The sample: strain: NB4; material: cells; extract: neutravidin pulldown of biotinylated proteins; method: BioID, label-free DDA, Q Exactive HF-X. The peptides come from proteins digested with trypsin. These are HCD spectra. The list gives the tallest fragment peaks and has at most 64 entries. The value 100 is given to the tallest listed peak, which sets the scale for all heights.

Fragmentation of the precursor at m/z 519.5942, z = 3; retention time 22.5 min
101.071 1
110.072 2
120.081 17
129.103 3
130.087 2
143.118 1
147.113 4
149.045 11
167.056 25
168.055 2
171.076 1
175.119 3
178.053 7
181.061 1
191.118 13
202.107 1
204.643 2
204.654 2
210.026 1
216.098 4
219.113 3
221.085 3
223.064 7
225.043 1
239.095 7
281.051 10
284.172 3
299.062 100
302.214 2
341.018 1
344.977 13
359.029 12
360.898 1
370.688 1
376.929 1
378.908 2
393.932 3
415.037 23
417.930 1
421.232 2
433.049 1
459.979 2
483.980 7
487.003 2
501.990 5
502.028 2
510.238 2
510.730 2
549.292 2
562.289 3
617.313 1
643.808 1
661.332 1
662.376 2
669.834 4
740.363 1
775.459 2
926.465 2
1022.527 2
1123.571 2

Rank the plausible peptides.
AFSQTSC(cam)LIQHHK, probability 99%

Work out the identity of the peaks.
147.113 y1, 284.172 y2, 421.232 y3, 549.292 y4, 662.376 y5, 775.459 y6, 1022.527 y8, 1123.571 y9, 562.289 y9^2+, 669.834 y11^2+, 219.113 b2, 129.103 y1-H2O, 130.087 y1-NH3, 617.313 y10-H2O^2+, 191.118 a2, 101.071 imm Q, 110.072 imm H, 120.081 imm F